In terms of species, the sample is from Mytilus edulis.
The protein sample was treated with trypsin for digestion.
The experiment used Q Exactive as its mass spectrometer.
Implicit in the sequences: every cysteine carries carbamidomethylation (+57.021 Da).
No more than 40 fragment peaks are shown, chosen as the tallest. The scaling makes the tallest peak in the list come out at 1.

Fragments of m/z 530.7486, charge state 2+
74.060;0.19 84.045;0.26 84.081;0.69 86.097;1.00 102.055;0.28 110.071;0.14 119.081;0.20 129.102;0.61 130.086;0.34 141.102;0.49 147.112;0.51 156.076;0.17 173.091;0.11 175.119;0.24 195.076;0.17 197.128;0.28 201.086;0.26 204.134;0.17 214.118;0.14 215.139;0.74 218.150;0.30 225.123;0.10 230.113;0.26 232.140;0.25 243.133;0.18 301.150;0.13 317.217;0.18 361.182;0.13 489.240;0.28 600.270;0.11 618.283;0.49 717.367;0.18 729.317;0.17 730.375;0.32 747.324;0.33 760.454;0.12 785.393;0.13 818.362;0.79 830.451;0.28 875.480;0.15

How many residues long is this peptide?
9 amino acid residues.

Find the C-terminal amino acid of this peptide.
Residue: arginine (R).

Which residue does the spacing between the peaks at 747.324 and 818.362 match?
Gap 71.038: alanine (A), residue mass 71.037.

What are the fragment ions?
84.045 immonium E-H2O | 86.097 immonium L/I | 102.055 a1 | 173.091 internal AE-CO | 175.119 y1 | 201.086 internal AE | 215.139 a2 | 225.123 b2-H2O | 232.140 y2 | 243.133 b2 | 361.182 y3 | 489.240 y4 | 600.270 y5-H2O | 618.283 y5 | 729.317 y6-H2O | 747.324 y6 | 818.362 y7

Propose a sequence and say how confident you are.
ELAEEQEGR [0.99]

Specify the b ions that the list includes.
b2.

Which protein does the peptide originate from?
Sperm-associated antigen 17 (MEDL_44394, A0A8S3TS66), residues 549 to 557.